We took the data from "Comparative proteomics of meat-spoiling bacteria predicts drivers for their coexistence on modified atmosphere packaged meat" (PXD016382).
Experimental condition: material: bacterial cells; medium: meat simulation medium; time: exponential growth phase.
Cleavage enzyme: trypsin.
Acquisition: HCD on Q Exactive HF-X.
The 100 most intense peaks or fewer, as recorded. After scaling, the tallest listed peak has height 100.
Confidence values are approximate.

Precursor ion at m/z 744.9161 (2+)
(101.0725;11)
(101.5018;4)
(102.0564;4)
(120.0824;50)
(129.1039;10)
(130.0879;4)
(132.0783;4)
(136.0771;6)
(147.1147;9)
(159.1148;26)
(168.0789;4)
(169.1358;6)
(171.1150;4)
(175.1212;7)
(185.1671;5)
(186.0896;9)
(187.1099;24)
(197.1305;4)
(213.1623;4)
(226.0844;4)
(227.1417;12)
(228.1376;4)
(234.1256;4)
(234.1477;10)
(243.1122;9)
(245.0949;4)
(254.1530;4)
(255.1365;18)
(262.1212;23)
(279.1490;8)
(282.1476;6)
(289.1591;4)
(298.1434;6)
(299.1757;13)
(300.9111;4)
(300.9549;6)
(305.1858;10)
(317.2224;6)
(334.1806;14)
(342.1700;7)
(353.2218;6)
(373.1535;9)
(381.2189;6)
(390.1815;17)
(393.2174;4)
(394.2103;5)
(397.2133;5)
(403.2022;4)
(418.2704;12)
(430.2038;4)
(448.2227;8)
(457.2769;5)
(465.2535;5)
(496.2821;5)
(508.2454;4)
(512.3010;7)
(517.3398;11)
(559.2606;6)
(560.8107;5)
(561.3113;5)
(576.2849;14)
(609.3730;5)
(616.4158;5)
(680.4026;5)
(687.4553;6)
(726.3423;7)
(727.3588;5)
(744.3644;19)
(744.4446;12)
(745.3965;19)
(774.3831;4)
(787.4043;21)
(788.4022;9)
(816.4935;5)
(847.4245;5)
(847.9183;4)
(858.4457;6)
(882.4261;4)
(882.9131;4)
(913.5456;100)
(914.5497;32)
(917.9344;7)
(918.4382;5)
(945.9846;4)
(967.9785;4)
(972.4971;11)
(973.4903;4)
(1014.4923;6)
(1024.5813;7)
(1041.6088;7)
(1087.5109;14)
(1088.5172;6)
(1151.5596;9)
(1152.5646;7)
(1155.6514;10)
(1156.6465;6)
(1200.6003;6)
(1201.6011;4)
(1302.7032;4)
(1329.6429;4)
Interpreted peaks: y1 (147.1147), y2 (234.1477), y3 (305.1858), y4 (418.2704), y5 (517.3398), y6 (616.4158), y7 (687.4553), y8 (816.4935), y9 (913.5456), y9²⁺ (457.2769), y10 (1041.6088), y11 (1155.6514), b2 (187.1099), b3 (334.1806), b4 (448.2227), b5 (576.2849), b9 (972.4971), y1-H2O (129.1039), y1-NH3 (130.0879), y10-NH3 (1024.5813), y10-H2O²⁺ (512.3010), b5-NH3 (559.2606), a2 (159.1148), AV internal (171.1150), VL-CO internal (185.1671), VL internal (213.1623), FN-CO internal (234.1256), NQ internal (243.1122), FN internal (262.1212), PEA internal (298.1434), FNQ internal (390.1815), PEAV internal (397.2133), PEAVV internal (496.2821), immonium Q (101.0725), immonium E (102.0564), immonium F (120.0824), y9+i (914.5497), y11+i (1156.6465)
Candidate: SVFNQPEAVVLASK, almost certain
PTMs: none
Molecular formula: C67H109N17O21
Calculated monoisotopic mass: 1487.7984 Da
Observed mass: 1487.818 Da
Residues the ladder does not order: S1-V2